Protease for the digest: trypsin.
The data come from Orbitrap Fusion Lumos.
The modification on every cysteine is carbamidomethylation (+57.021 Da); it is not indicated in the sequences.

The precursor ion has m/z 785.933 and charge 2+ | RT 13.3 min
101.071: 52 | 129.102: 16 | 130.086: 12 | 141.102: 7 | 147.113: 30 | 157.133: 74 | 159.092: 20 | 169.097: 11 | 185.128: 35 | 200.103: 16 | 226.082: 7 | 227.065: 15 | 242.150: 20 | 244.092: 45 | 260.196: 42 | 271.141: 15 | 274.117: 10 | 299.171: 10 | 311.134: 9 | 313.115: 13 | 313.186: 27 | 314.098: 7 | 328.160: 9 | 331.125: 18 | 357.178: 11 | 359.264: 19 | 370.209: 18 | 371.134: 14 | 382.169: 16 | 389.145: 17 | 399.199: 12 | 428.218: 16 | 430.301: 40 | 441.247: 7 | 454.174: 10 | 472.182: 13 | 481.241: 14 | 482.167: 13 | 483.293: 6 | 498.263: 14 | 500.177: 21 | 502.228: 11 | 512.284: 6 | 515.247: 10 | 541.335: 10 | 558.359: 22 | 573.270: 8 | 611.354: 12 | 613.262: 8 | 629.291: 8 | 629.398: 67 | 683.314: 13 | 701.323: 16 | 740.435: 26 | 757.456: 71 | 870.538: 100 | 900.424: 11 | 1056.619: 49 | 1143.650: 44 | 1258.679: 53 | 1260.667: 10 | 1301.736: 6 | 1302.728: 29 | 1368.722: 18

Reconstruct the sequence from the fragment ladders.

The precursor is at m/z 785.933, its charge is 2+, and its neutral mass is 1569.851 Da.

With water plus a proton (19.018) as the starting point, the y ladder from the C-terminus reads:
y1 147.113: +128.095 = K
y2 260.196: +113.083 = L/I
y3 359.264: +99.068 = V
y4 430.301: +71.037 = A
y5 558.359: +128.058 = Q
y6 629.398: +71.039 = A
y7 757.456: +128.058 = Q
y8 870.538: +113.082 = L/I
y9 1056.619: +186.081 = W
y10 1143.650: +87.031 = S
y11 1258.679: +115.029 = D
Mass difference, last y ion to MH+: 312.18 = a gap of unknown composition

The b ions, taken from the N-terminus, build up from a proton (1.007):
b2 185.128: +184.121 = a gap (could be A + L/I, in either order)
b3 313.186: +128.058 = Q
b4 428.218: +115.032 = D
b5 515.247: +87.029 = S
b6 701.323: +186.076 = W

That gives <gap 184.121>QDSWLQAQAVLK; these steps do not settle the rest. L stands for leucine or isoleucine, which have the same mass.

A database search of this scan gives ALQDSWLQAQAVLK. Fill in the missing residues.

AL accounts for the 184.121 gap (calc. 184.121).
The peptide's calculated mass is 1569.851 Da.

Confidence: very high, 99%
Explained peaks:
ion	m/z
Q immonium	101.07
y1-H2O	129.10
y1-NH3	130.09
y1	147.11
a2	157.13
W immonium	159.09
b2	185.13
QA internal	200.10
LQ internal	242.15
QD internal	244.09
y2	260.20
AQA internal	271.14
SW internal	274.12
QAV internal	299.17
QDS-H2O internal	313.12
b3	313.19
QAQ internal	328.16
QDS internal	331.13
LQD internal	357.18
y3	359.26
AQAV internal	370.21
DSW-H2O internal	371.13
DSW internal	389.15
QAQA internal	399.20
b4	428.22
y4	430.30
LQAQ internal	441.25
DSWL internal	502.23
b5	515.25
y5-NH3	541.34
y5	558.36
y6	629.40
b6-H2O	683.31
b6	701.32
y7-NH3	740.44
y7	757.46
y8	870.54
y9	1056.62
y10	1143.65
y11	1258.68
y12-H2O	1368.72